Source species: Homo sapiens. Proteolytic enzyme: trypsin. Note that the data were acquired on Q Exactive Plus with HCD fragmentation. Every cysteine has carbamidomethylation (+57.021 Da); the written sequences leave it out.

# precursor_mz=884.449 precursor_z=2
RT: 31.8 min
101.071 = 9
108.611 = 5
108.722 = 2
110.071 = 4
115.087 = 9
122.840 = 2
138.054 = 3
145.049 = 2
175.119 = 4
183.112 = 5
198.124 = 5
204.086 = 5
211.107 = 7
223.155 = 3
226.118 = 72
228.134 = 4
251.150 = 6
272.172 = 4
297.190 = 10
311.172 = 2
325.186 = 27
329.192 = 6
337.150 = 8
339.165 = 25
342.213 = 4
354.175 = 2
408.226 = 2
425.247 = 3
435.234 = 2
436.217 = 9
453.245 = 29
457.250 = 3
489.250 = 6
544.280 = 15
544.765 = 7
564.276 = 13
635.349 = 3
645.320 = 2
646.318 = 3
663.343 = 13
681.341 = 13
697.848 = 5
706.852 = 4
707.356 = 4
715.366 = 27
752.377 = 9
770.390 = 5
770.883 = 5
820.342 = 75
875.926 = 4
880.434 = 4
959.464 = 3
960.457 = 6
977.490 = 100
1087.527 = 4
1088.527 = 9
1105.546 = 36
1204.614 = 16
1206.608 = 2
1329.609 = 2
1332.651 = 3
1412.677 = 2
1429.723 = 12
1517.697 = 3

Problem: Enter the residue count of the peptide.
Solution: It contains 16 residues.

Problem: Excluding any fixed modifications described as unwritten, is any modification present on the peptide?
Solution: Yes. Reportable: cyclisation to pyroglutamate on the N-terminus.

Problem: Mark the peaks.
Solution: 101.071 is immonium Q, 110.071 is immonium H, 175.119 is y1, 183.112 is a2, 198.124 is QP-CO internal, 211.107 is b2, 226.118 is QP internal, 228.134 is VQ internal, 272.172 is y2, 311.172 is a3, 325.186 is VQP internal, 329.192 is y3, 339.165 is b3, 354.175 is QPQ internal, 436.217 is b4, 453.245 is VQPQ internal, 457.250 is y4, 489.250 is y9++, 544.280 is y5, 544.765 is y10-NH3++, 564.276 is b5, 635.349 is a6, 646.318 is b6-NH3, 663.343 is b6, 681.341 is y6, 706.852 is y13-NH3++, 707.356 is y13-NH3++ M+1, 715.366 is y13++, 752.377 is y7, 770.390 is y14-H2O++, 770.883 is y14-NH3++, 875.926 is precursor-NH3++, 880.434 is y8, 960.457 is y9-NH3, 977.490 is y9, 1087.527 is y10-H2O, 1088.527 is y10-NH3, 1105.546 is y10, 1204.614 is y11, 1206.608 is b11-H2O, 1429.723 is y13

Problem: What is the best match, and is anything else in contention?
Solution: (-17.03)-QVQPQVQPQAHSQGPR
Estimated confidence: confident

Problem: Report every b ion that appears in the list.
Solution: b2, b3, b4, b5 and b6.

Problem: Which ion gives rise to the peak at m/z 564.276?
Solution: Identity of m/z 564.276: b5 - the first 5 residues (QVQPQ), charge 1+.